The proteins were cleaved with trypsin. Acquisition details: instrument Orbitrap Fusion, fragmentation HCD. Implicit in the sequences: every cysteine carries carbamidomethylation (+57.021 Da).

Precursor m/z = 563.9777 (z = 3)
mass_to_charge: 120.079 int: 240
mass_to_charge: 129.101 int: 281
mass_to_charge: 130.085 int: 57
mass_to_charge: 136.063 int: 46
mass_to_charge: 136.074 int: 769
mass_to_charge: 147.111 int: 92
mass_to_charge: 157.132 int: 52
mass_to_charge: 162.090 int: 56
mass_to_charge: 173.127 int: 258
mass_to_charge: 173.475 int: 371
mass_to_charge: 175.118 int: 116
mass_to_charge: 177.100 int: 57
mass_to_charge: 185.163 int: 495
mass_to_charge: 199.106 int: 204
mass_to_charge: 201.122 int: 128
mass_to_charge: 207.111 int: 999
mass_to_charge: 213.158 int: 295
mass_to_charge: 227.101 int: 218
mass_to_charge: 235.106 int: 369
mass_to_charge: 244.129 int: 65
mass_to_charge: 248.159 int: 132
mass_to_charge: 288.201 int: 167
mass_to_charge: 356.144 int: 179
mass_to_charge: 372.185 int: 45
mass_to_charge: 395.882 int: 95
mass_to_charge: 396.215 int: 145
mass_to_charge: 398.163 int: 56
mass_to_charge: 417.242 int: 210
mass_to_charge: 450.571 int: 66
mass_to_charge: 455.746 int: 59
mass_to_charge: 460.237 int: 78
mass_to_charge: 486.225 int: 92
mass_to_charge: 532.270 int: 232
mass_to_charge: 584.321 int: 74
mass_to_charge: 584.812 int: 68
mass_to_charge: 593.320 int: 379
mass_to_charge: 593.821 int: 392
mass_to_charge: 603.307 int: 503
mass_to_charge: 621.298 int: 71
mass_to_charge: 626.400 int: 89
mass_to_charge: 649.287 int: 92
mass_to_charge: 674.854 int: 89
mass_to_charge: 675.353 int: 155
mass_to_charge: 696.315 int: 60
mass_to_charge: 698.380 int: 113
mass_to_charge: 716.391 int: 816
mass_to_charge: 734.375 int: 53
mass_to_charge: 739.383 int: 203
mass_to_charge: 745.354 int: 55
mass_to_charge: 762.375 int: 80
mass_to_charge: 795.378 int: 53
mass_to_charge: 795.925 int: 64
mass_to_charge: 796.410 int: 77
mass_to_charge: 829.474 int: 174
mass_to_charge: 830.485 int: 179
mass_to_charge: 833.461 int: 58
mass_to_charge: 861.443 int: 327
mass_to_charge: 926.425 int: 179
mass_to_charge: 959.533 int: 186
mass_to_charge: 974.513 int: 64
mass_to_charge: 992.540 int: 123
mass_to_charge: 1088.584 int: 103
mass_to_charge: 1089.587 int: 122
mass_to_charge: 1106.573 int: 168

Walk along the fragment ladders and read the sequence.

For precursor m/z 563.9777 and charge 3+: neutral mass 1688.911 Da.

Start at 19.018 (water plus a proton) and follow the y series from the C-terminus:
y1 175.118: +156.100 = R
y2 288.201: +113.083 = L/I
y3 417.242: +129.041 = E
y4 532.270: +115.028 = D
y5 603.307: +71.037 = A
y6 716.391: +113.084 = L/I
y7 829.474: +113.083 = L/I
y8 992.540: +163.066 = Y
y9 1106.573: +114.033 = N
Last y -> MH+ (whole peptide): 583.35 = unidentified residues

b series from the N-terminal end, starting value H+ (1.007):
b2 213.158: +212.151 = a gap, perhaps L/I + V
b? 698.380: +485.222 = unidentified residues
b? 861.443: +163.063 = Y

b 213.158 plus y 1106.573 differs from the neutral mass plus two protons by 371.19 = unidentified residues

So far the sequence reads [212.151][371.19]NYLLADELR, with masses in place of the unread parts. L is written for L/I.

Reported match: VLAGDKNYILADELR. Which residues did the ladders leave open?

- VL: calculated 212.152, observed 212.151
- AGDK: calculated 371.180, observed 371.19
Calculated mass 1688.910 Da; observed 1688.911 Da.

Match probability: 99%
Labelled peaks: 136.074 (imm(Y)), 175.118 (y1), 185.163 (a2), 213.158 (b2), 244.129 (DK internal), 288.201 (y2), 372.185 (AGDK internal), 417.242 (y3), 532.270 (y4), 603.307 (y5), 675.353 (y11(2+)), 698.380 (b7), 716.391 (y6), 739.383 (y13(2+)), 795.925 (y14(2+)), 829.474 (y7), 830.485 (y7 M+1), 861.443 (b8), 992.540 (y8), 1106.573 (y9)